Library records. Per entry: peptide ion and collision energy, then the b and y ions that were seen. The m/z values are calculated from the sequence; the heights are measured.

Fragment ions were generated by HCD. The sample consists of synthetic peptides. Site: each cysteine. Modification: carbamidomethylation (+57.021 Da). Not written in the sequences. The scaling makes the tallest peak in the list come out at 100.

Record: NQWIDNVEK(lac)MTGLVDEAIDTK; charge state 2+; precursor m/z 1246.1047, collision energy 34
147.113	14	y1
243.109	100	b2
248.160	25	y2
363.187	26	y3
429.188	60	b3
476.271	17	y4
542.272	9	b4
547.309	15	y5
657.299	9	b5
676.351	22	y6
791.378	19	y7
870.410	7	b7
890.447	18	y8
1060.552	16	y10
1161.600	20	y11
1292.640	10	y12
1492.756	7	y13

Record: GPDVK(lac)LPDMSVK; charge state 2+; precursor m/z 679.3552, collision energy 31
147.113	33	y1
155.081	43	b2
246.181	6	y2
270.108	100	b3
369.177	17	b4
464.254	14	y4
544.805	3	y9(2+)
569.293	10	b5
579.281	6	y5
650.844	5	y11(2+)
676.333	98	y6
682.377	8	b6
789.417	40	y7
989.534	51	y8
1088.602	8	y9
1203.629	9	y10
1211.598	2	b11

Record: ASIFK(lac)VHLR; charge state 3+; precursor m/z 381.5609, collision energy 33
159.076	10	b2
175.119	35	y1
288.203	24	y2
362.727	17	y5(2+)
425.262	49	y3
436.261	18	y6(2+)
524.330	100	y4
724.446	64	y5
871.515	53	y6

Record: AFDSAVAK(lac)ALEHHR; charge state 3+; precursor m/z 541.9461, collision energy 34
175.119	34	y1
219.113	39	b2
225.122	3	y3(2+)
312.178	36	y2
334.140	15	b3
346.185	2	y5(2+)
381.704	5	y6(2+)
421.172	5	b4
449.237	43	y3
481.762	21	y7(2+)
517.281	49	y8(2+)
566.815	36	y9(2+)
578.279	34	y4
588.301	2	b11(2+)
602.333	22	y10(2+)
645.849	39	y11(2+)
691.363	46	y5
703.363	76	y12(2+)
762.401	97	y6
776.897	8	y13(2+)
962.517	57	y7
1033.554	100	y8
1132.622	17	y9
1203.659	3	y10

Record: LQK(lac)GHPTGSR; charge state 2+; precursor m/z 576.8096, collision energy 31
175.119	11	y1
242.150	38	b2
262.151	1	y2
319.172	8	y3
367.203	1	b6(2+)
420.220	7	y4
442.266	12	b3
456.238	43	y8(2+)
517.273	100	y5
520.268	10	y9(2+)
636.346	17	b5
654.332	18	y6
711.353	65	y7
911.469	52	y8
978.500	1	b9

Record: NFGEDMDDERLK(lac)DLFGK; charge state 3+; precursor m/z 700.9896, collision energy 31
147.113	45	y1
204.134	61	y2
262.119	47	b2
351.203	18	y3
390.219	4	y6(2+)
448.183	15	b4
464.287	27	y4
563.210	3	b5
579.314	18	y5
589.332	22	y9(2+)
646.846	10	y10(2+)
704.359	24	y11(2+)
769.880	26	y12(2+)
779.430	16	y6
827.393	17	y13(2+)
891.914	7	y14(2+)
920.425	100	y15(2+)

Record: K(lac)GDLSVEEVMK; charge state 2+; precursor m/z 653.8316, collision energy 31
147.113	32	y1
258.145	30	b2
278.153	29	y2
287.148	2	b5(2+)
318.157	1	y5(2+)
367.691	1	y6(2+)
373.172	100	b3
377.222	16	y3
465.724	1	b8(2+)
486.256	10	b4
506.264	17	y4
515.259	2	b9(2+)
525.263	1	y9(2+)
573.288	5	b5
635.307	31	y5
672.356	1	b6
734.375	18	y6
821.407	47	y7
930.441	8	b8
934.491	24	y8
1029.510	2	b9
1049.518	22	y9
1106.540	36	y10

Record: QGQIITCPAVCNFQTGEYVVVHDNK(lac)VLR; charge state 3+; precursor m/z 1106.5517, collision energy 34
175.119	65	y1
186.087	25	b2
288.203	17	y2
314.146	100	b3
427.230	35	b4
701.430	59	y5
816.457	42	y6
953.516	75	y7
1045.537	13	y17(2+)
1052.585	81	y8
1151.653	47	y9
1250.722	27	y10
1413.785	17	y11
1599.849	20	y13
1700.897	17	y14

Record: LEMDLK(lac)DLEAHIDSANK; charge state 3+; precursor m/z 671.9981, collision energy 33
147.113	18	y1
243.134	100	b2
261.156	20	y2
332.193	10	y3
392.701	8	y7(2+)
419.225	30	y4
428.220	5	y8(2+)
489.201	10	b4
492.741	4	y9(2+)
534.252	33	y5
549.283	13	y10(2+)
606.796	21	y11(2+)
647.336	31	y6
706.854	42	y12(2+)
763.396	25	y13(2+)
784.395	35	y7
820.910	25	y14(2+)
855.432	38	y8
886.430	21	y15(2+)
917.428	3	b7
934.441	6	b16(2+)
950.951	2	y16(2+)
984.474	37	y9
1097.559	33	y10
1212.585	68	y11
1412.702	22	y12
1525.786	3	y13

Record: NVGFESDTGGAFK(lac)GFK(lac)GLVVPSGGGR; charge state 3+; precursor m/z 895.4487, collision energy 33
175.119	10	y1
214.119	11	b2
265.638	7	y6(2+)
271.140	6	b3
315.172	3	y7(2+)
346.183	4	y4
418.208	2	b4
433.215	10	y5
530.268	100	y6
547.251	3	b5
629.337	46	y7
728.405	44	y8
841.489	13	y9
850.358	2	b8
898.510	75	y10
964.401	2	b10
1035.438	7	b11
1098.627	20	y11
1182.506	5	b12
1236.114	2	y24(2+)
1245.695	6	y12
1302.716	23	y13
1382.622	5	b13
1439.644	3	b14
1502.833	2	y14
1586.712	3	b15

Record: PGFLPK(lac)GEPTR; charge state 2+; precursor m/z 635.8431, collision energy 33
155.081	27	b2
175.119	5	y1
302.150	57	b3
373.219	9	y3
385.216	1	b7(2+)
415.234	7	b4
428.730	14	y7(2+)
485.272	2	y8(2+)
559.283	8	y5
712.403	1	b6
759.400	6	y6
856.452	100	y7
969.536	12	y8
1116.605	7	y9
1173.626	14	y10